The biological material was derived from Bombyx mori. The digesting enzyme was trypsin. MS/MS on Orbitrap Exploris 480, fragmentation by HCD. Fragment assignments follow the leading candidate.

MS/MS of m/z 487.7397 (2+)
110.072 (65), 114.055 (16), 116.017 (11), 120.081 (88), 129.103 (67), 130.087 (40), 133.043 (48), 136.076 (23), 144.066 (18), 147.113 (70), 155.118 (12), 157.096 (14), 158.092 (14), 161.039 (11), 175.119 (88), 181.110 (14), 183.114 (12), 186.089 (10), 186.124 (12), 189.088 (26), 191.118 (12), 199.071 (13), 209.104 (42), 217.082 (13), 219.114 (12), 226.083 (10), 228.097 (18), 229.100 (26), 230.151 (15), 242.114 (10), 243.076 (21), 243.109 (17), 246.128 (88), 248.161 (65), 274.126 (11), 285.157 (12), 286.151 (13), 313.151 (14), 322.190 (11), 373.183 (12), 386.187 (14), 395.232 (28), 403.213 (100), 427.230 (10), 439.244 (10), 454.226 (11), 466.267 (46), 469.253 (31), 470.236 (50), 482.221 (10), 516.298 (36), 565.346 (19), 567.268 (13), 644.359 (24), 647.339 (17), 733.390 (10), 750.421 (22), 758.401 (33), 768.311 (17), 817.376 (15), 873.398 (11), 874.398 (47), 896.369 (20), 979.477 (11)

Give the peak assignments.
y1-NH3 (158.092), y1 (175.119), a2 (189.088), b2-H2O (199.071), b2 (217.082), y3-NH3 (386.187), y3 (403.213), y4 (516.298), y5 (644.359), y6 (758.401)

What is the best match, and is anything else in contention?
DTNQIPMR, very high, 99%

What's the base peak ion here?
The m/z 403.213 peak is y3, meaning the last 3 residues (PMR), charge 1+.

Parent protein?
Cysteine proteinase (A0A8R2C5E0), residues 1765 to 1772.

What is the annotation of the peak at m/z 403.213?
At m/z 403.213: y3, corresponding to the last 3 residues (PMR), charge 1+.